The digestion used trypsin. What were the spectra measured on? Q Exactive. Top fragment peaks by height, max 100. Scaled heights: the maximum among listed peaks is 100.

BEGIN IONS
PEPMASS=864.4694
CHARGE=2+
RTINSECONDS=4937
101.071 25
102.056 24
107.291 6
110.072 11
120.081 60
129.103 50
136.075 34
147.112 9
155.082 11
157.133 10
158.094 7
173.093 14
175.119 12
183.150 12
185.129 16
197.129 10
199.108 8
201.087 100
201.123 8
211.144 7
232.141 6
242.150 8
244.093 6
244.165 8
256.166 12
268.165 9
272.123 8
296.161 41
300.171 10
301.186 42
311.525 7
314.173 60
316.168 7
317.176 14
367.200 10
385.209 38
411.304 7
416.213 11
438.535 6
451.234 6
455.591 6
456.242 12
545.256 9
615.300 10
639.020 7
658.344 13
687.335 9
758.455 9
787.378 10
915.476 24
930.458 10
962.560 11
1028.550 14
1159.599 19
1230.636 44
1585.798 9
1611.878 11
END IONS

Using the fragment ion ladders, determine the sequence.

The precursor at m/z 864.4694 with charge 2+ has a neutral mass of 1726.924 Da.

In the y series, reading runs from the C-terminus and begins at water plus a proton (19.018):
y1 147.112: +128.094 = K
y2 244.165: +97.053 = P
y3 301.186: +57.021 = G
y4 416.213: +115.027 = D
y5 545.256: +129.043 = E
y6 658.344: +113.088 = L/I
y7 787.378: +129.034 = E
y8 915.476: +128.098 = K
y10 1159.599: +244.123 = a gap consistent with F + P, or L/I + M
y11 1230.636: +71.037 = A
The gap from the last y ion to the whole peptide (MH+) is 497.30, which corresponds to a gap, not read here

Series: b; read from: N-terminus; start: a proton (1.007):
b2 201.087: +200.080 = a gap consistent with A + E
b3 314.173: +113.086 = L/I
b4 385.209: +71.036 = A

Joining the ladders at b 385.209 and y 1230.636: 113.09 = L/I

That gives [200.080 Da]LALA[244.123 Da]KELEDGPK; these steps do not settle the rest. Read L as L or I.

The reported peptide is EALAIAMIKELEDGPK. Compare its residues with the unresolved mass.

200.080 = EA (calculated 200.080)
244.123 = MI (calculated 244.125)
Total: 1726.918 Da calculated, 1726.924 Da from the precursor.

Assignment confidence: 0.99
Identified fragments:
102.056	a1
129.103	y1-H2O
147.112	y1
155.082	internal-GP
157.133	internal-AL-CO
173.093	a2
185.129	internal-AL
201.087	b2
244.165	y2
256.166	internal-ALA
296.161	b3-H2O
301.186	y3
314.173	b3
316.168	internal-IAM
367.200	b4-H2O
385.209	b4
416.213	y4
545.256	y5
658.344	y6
787.378	y7
915.476	y8
1159.599	y10
1230.636	y11